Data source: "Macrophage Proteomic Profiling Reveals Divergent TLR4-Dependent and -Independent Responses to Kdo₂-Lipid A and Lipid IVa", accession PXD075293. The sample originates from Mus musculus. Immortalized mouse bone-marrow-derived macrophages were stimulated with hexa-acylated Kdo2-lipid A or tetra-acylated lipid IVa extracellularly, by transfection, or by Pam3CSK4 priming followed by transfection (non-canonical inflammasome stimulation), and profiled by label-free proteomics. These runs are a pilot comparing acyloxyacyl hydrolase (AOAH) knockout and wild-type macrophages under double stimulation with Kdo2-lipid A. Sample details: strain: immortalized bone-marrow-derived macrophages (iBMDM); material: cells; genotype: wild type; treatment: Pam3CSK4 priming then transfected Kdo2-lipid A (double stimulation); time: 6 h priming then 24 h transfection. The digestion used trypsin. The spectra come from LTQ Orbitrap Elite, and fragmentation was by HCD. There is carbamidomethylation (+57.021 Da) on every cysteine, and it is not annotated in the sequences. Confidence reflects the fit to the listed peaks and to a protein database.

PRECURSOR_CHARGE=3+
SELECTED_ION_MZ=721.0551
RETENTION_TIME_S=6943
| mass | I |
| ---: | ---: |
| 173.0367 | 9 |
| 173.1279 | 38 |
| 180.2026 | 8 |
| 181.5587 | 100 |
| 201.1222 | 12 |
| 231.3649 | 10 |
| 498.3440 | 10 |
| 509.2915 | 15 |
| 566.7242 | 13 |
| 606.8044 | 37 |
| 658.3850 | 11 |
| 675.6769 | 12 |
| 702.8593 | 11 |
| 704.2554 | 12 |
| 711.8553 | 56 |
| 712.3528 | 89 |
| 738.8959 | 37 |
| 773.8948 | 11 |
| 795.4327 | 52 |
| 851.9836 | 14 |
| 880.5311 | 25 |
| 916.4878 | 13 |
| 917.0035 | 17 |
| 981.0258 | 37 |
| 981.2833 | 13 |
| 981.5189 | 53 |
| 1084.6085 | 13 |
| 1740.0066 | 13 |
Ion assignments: [(498.3440, "y4+"), (880.5311, "y8+"), (509.2915, "y9++ +H"), (738.8959, "y13++"), (795.4327, "y14++ +L"), (851.9836, "y15++ +L"), (916.4878, "y16++ +E"), (981.0258, "y17++ +E"), (201.1222, "b2+ +SI"), (173.1279, "a2+"), (981.5189, "y17++ isotope")]
Top hit: SIEELLEQTTHPDGLPLLR
Est. probability: 0.90
Modifications: none | Chemical formula: C95H157N25O32 | Precursor error: +0.4 ppm | Cleavages seen: 8 of 18 | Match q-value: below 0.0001 | Species: Mus musculus | Observed mass: 2160.143 Da | Order taken from the database: S1-I2, E7-T10, P12-L15, P16-R19